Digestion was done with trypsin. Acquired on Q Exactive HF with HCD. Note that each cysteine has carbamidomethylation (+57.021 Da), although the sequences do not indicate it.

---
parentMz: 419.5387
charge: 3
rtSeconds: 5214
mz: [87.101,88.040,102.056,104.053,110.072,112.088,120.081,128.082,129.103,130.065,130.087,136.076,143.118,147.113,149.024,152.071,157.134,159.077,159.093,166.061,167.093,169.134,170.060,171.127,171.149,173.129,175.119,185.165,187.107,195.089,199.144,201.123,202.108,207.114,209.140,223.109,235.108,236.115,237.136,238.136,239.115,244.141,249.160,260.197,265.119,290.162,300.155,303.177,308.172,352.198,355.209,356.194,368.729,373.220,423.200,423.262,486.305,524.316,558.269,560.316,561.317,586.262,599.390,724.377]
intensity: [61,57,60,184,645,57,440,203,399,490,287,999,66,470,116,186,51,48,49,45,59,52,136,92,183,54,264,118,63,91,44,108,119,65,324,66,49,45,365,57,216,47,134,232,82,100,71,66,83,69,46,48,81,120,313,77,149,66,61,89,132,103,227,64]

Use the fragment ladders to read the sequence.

The precursor ion at m/z 419.5387 carries charge 3+, so its neutral mass is 1255.594 Da.

From a start of water plus a proton (19.018), the y ions read from the C-terminal end:
y1 147.113: +128.095 = K
y2 260.197: +113.084 = L/I
y3 423.262: +163.065 = Y
Delta mass, final y ion to intact peptide (MH+): 833.34 = a gap of unknown composition

b series, N-terminal end first, starting from the mass of a proton (1.007):
b2 237.136: +236.129 = possibly H + V
b3 308.172: +71.036 = A
b4 423.200: +115.028 = D
b5 586.262: +163.062 = Y

From b 586.262, y 423.262 and the neutral mass: 248.08 = possibly M(+15.99) + T

The steps fix (236.129 Da)ADY(248.08 Da)YLK, where a mass stands for residues that they leave open. Mass does not tell L from I, so L stands for either.

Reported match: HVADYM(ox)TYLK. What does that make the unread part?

236.129 Da is HV, whose residues add up to 236.127.
248.08 Da is M(ox)T, whose residues add up to 248.083.
Peptide mass: 1255.591 Da (calculated).

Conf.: 0.99
What each peak is: 88.040 immonium D | 104.053 immonium M | 110.072 immonium H | 129.103 y1-18 | 130.087 y1-17 | 136.076 immonium Y | 147.113 y1 | 209.140 a2 | 237.136 b2 | 260.197 y2 | 265.119 int TY | 290.162 b3-18 | 308.172 b3 | 423.200 b4 | 423.262 y3 | 558.269 a5 | 586.262 b5